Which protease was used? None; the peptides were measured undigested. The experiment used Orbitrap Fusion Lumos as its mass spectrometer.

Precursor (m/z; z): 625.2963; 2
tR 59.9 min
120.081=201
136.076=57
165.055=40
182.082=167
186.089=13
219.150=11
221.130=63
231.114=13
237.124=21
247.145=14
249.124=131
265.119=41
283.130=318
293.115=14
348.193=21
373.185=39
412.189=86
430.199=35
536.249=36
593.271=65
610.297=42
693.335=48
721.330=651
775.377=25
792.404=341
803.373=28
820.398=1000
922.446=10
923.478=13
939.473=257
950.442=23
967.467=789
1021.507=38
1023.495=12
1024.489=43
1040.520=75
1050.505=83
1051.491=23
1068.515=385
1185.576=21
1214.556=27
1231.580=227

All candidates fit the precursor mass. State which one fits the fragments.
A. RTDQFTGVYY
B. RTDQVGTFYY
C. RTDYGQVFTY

C. The counts of b and y ions that match are 3 for A, 4 for B and 10 for C.

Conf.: 99%
Assignments:
ion	m/z
y1	182.08
y2	283.13
y3	430.20
b3	373.19
b4	536.25
b5	593.27
b6	721.33
b7	820.40
b8	967.47
b9	1068.52
y2-H2O	265.12
y3-H2O	412.19
b7-NH3	803.37
b8-NH3	950.44
b9-H2O	1050.51
b9-NH3	1051.49
a6	693.34
a7	792.40
a8	939.47
a9	1040.52
int(GQ)	186.09
int(VF-CO)	219.15
int(FT-CO)	221.13
int(FT-H2O)	231.11
int(VF)	247.15
int(FT)	249.12
int(VFT)	348.19
imm F	120.08
imm Y	136.08